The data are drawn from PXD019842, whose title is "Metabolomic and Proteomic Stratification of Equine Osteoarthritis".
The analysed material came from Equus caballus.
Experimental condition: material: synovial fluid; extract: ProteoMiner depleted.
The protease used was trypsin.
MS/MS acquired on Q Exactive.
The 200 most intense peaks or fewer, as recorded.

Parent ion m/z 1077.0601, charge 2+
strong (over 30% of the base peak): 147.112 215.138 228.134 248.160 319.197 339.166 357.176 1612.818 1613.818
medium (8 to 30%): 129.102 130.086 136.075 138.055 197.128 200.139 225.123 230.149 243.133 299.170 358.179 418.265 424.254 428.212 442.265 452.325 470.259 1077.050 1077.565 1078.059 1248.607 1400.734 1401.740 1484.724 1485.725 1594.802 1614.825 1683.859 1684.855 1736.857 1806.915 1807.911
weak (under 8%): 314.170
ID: EINLAPDSTSVVVSGLMVATK with a sodium ion in place of a proton (+21.982 Da); the site is not settled, uncertain, 40%
Peak labels: 147.112 y1, 248.160 y2, 319.197 y3, 418.265 y4, 1612.818 y16, 1683.859 y17, 243.133 b2, 357.176 b3, 470.259 b4, 1248.607 b12, 129.102 y1-H2O, 130.086 y1-NH3, 230.149 y2-H2O, 1594.802 y16-H2O, 225.123 b2-H2O, 339.166 b3-H2O, 215.138 a2, 442.265 a4, 1077.050 precursor++, 200.139 internal-IN-CO, 228.134 internal-IN, 299.170 internal-NLA, 358.179 b3 isotope, 1613.818 y16 isotope, 1614.825 y16 2nd isotope, 1684.855 y17 isotope